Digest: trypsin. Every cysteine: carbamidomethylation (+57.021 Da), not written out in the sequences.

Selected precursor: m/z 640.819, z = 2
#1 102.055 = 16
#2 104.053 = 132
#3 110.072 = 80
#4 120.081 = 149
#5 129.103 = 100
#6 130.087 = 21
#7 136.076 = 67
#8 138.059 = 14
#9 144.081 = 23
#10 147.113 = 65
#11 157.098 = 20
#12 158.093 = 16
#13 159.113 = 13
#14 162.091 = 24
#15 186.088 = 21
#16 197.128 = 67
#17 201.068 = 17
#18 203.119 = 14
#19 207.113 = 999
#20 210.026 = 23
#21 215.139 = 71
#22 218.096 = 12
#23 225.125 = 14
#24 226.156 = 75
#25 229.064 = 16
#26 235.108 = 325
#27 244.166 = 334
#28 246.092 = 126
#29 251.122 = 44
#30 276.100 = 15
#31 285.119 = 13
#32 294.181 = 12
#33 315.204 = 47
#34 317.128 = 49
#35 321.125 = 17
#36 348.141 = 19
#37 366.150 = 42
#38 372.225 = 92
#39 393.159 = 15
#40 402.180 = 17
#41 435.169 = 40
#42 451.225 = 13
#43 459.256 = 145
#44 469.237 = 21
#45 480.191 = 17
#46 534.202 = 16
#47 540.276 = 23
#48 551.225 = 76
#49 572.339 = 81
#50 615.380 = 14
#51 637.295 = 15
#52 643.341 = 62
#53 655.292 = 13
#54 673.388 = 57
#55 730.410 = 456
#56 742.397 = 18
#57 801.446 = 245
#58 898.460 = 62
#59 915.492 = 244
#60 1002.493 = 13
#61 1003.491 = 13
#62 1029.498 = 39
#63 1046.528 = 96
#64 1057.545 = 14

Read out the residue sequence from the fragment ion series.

The precursor appears at m/z 640.819 with charge 2+; its neutral mass is 1279.623 Da.

The y series goes from the C-terminus, and its starting value is water plus a proton (19.018):
y1 147.113: +128.095 = K
y2 244.166: +97.053 = P
y3 315.204: +71.038 = A
y4 372.225: +57.021 = G
y5 459.256: +87.031 = S
y6 572.339: +113.083 = L/I
y7 673.388: +101.049 = T
y8 730.410: +57.022 = G
y9 801.446: +71.036 = A
y10 915.492: +114.046 = N
y11 1046.528: +131.036 = M
Delta (MH+ - last y): 234.10 = a gap that may be A + Y, or F + S, or H + P (this step gives no order)

The b ladder begins at 1.007 (a proton) and is read from the N-terminus:
b2 235.108: +234.101 = a gap that may be A + Y, or F + S, or H + P (this step gives no order)
b3 366.150: +131.042 = M
b4 480.191: +114.041 = N
b5 551.225: +71.034 = A

From these steps alone: [gap 234.101]MNAGTLSGAPK. Each L may be isoleucine.

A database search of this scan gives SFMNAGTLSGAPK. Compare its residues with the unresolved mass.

SF weighs 234.100, for the gap of 234.101.
Calculated mass 1279.623 Da; observed 1279.623 Da.

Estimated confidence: secure
What each peak is:
147.113  y_1
244.166  y_2
315.204  y_3
372.225  y_4
459.256  y_5
572.339  y_6
673.388  y_7
730.410  y_8
801.446  y_9
915.492  y_10
1046.528  y_11
235.108  b_2
366.150  b_3
480.191  b_4
551.225  b_5
129.103  y_1-H2O
130.087  y_1-NH3
226.156  y_2-H2O
898.460  y_10-NH3
1029.498  y_11-NH3
348.141  b_3-H2O
534.202  b_5-NH3
207.113  a_2
158.093  internal NA-CO
186.088  internal NA
197.128  internal TL-H2O
215.139  internal TL
218.096  internal MN-CO
246.092  internal MN
317.128  internal MNA
393.159  internal FMN
104.053  Imm-M
120.081  Imm-F